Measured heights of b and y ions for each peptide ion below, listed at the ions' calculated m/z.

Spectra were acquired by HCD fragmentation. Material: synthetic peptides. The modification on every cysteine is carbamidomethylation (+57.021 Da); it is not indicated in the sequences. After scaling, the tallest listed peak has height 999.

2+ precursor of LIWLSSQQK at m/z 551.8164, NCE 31
147.113 173 y_1
227.175 365 b_2
275.171 55 y_2
403.230 36 y_3
413.255 171 b_3
438.732 111 y_7++
490.262 130 y_4
495.274 57 y_8++
526.339 25 b_4
577.294 753 y_5
613.371 28 b_5
690.378 501 y_6
876.457 999 y_7
989.541 57 y_8

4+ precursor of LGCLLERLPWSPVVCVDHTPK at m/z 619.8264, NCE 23
171.113 34 b_2
241.640 4 y_4++
244.166 4 y_2
331.143 54 b_3
384.534 3 y_10+++
413.545 2 y_11+++
421.731 27 b_7++
428.703 5 y_7++
444.228 16 b_4
478.273 43 b_8++
482.272 3 y_4
507.922 40 y_13+++
526.800 13 b_9++
545.617 2 y_14+++
557.312 12 b_5
576.298 32 y_10++
597.651 14 y_15+++
619.839 999 b_10++
640.665 59 y_16+++
663.355 9 b_11++
678.359 118 y_17+++
686.354 3 b_6
696.367 6 y_6
711.882 2 b_12++
712.853 22 y_12++
716.054 99 y_18+++
761.380 112 y_13++
769.398 105 y_19+++
788.405 156 y_20+++
817.922 2 y_14++
842.455 10 b_7
856.398 8 y_7
955.539 14 b_8
1151.588 4 y_10
1238.620 3 y_11

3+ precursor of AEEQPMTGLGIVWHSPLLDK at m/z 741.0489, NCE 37
147.113 257 y_1
201.087 999 b_2
262.140 308 y_2
330.130 255 b_3
375.224 222 y_3
458.188 49 b_4
488.308 76 y_4
498.269 77 y_8++
585.361 714 y_5
632.856 36 y_11++
672.393 546 y_6
717.909 32 y_13++
768.433 85 y_14++
809.452 378 y_7
882.479 90 y_16++
995.531 342 y_8
1094.599 263 y_9
1207.683 68 y_10
1264.705 242 y_11
1434.810 64 y_13